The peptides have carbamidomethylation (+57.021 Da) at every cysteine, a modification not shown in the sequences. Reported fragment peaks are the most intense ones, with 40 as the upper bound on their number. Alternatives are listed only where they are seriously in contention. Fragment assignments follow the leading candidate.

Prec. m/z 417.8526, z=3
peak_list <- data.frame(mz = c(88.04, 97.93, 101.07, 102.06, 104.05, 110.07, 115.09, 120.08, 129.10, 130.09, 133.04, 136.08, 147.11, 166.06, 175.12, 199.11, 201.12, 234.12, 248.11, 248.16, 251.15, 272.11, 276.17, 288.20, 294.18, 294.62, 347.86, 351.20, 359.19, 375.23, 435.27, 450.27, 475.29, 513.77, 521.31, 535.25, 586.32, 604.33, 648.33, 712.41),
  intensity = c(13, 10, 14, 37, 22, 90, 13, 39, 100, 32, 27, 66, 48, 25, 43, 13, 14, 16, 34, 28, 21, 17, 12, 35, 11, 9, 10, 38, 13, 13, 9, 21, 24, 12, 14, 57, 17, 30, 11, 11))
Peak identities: y(1) +K at 147.11, y(2) +F at 294.18, y(3) +G at 351.20, y(4) +V at 450.27, y(5) +A at 521.31, y(1)-H2O at 129.10, y(1)-NH3 at 130.09, a(2) at 115.09, immonium M at 104.05, immonium H at 110.07, immonium F at 120.08, immonium C(cam) at 133.04
First choice: AAHCMCAVGFK
Estimated confidence: near certain
Molecular formula: C52H82N16O14S3 | Calculated monoisotopic mass: 1250.5359 Da | Intensity explained: 43% | Bonds covered: 5 of 10 | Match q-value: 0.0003 | Protein match: SH3 domain-containing protein (NEMVEDRAFT_v1g246594, A7SPL1) | Protein positions: 207-217 | Protein's organism: Nematostella vectensis | Stretches of unproven order: A1-C6

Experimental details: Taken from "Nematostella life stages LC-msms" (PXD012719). The analysed material came from Nematostella vectensis. Digestion of the proteins employed trypsin. MS/MS on Q Exactive, fragmentation by HCD.